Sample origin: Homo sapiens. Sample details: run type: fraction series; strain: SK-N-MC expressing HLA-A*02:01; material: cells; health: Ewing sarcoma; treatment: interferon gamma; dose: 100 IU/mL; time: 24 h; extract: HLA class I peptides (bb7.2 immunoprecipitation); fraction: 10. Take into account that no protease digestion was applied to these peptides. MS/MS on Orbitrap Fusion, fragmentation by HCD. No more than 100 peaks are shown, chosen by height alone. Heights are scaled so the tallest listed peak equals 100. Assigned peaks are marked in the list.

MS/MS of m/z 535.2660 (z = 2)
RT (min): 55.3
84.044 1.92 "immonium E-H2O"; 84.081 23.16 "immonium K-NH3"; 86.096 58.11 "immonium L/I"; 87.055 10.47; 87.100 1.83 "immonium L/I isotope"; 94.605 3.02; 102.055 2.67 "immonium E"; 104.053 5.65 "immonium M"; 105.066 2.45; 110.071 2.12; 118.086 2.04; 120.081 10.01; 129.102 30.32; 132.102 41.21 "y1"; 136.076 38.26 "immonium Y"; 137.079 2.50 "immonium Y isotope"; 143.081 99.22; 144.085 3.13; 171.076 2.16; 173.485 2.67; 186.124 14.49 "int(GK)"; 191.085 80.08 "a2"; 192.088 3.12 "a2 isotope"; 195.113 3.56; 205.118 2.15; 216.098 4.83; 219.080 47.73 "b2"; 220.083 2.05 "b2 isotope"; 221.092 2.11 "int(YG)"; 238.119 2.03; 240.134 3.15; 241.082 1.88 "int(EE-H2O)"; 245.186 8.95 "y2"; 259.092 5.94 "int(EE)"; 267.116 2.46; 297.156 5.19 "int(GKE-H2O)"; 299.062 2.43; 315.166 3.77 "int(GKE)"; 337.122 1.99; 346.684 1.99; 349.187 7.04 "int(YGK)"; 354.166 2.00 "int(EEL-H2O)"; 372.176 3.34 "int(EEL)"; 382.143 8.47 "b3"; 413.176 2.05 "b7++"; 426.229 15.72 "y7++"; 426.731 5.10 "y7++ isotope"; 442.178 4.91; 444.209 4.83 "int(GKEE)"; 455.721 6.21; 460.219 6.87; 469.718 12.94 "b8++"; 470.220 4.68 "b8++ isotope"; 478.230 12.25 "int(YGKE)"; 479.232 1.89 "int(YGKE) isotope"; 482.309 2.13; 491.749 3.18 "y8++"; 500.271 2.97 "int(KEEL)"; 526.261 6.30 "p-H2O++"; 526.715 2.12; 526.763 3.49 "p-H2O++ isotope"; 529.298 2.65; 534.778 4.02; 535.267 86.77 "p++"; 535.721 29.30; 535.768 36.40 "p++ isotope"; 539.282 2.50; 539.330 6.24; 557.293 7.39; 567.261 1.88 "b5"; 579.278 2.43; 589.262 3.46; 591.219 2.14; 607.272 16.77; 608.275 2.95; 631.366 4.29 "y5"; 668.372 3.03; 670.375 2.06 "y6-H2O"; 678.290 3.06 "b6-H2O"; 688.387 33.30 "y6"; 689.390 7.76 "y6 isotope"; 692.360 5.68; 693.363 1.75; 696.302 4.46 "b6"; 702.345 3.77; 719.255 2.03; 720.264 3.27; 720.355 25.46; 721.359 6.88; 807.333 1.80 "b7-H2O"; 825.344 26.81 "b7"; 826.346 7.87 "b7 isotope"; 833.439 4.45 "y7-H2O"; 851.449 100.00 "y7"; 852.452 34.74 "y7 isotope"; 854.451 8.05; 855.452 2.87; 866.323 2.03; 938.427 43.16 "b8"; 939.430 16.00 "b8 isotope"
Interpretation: SMYGKEELL (firm, 99%)
Modified residues: none
Formula: C47H76N10O16S
Error: +1.2 ppm
Bonds covered: 8 of 8
From protein: Kinesin-like protein KIF20A (KIF20A, O95235)
Protein positions: 556-564
Order not shown by the fragments: none